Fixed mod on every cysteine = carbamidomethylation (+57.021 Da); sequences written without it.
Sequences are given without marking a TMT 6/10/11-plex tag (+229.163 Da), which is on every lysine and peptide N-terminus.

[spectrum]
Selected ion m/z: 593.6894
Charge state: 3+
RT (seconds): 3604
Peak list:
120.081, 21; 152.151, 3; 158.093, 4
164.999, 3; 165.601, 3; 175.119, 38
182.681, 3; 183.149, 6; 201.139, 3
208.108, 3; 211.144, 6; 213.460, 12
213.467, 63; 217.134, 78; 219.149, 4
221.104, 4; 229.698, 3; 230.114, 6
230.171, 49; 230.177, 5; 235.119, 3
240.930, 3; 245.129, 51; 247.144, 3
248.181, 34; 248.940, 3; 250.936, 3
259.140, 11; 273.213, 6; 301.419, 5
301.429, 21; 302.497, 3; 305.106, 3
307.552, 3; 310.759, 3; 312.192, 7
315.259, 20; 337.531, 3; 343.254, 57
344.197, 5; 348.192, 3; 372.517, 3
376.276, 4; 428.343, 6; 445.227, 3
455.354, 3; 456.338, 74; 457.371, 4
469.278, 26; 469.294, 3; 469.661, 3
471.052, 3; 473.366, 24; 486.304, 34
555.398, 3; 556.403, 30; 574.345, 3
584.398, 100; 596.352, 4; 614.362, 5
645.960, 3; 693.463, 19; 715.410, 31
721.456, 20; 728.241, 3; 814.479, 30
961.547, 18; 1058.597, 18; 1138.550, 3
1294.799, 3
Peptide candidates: {"LLQHPFVTQPLTR": "99%"}
Molecular formula: C80[13C]4H136N21[15N]O20; Calculated monoisotopic mass: 1778.0406 Da; Precursor mass error: +3.3 ppm; Intensity explained: 76%; Cleavages seen: 10 of 12; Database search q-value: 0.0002; From protein: Mitogen-activated protein kinase kinase kinase kinase 3 (Map4k3, Q99JP0); Precursor neutral mass: 1778.046 Da
Assigned peaks:
120.081: F immonium
158.093: y1-NH3
175.119: y1
183.149: internal-PL-CO
211.144: internal-PL
217.134: internal-PF-CO
219.149: internal-FV-CO
230.114: internal-TQ
230.171: intact tag
235.119: internal-HP
245.129: internal-PF
247.144: internal-FV
259.140: y2-NH3
312.192: internal-PLT
315.259: a1
343.254: b1
344.197: internal-PFV
348.192: internal-FVT
428.343: a2
456.338: b2
469.278: y4-NH3
486.304: y4
556.403: a3
574.345: b8-H2O++
584.398: b3
596.352: y5-H2O
614.362: y5
693.463: a4
715.410: y6
721.456: b4
814.479: y7
961.547: y8
1058.597: y9

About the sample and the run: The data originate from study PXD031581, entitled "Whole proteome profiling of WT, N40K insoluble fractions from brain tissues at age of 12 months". The sample was taken from Mus musculus. Sample conditions: run type: fraction series; material: hippocampus; time: 12 months of age; extract: RIPA-insoluble fraction (8 M urea, 2% SDS); tmt mix: wild type and N40K transgenic; fraction: 35. The protease here was trypsin. Recorded with HCD fragmentation (instrument: Q Exactive HF).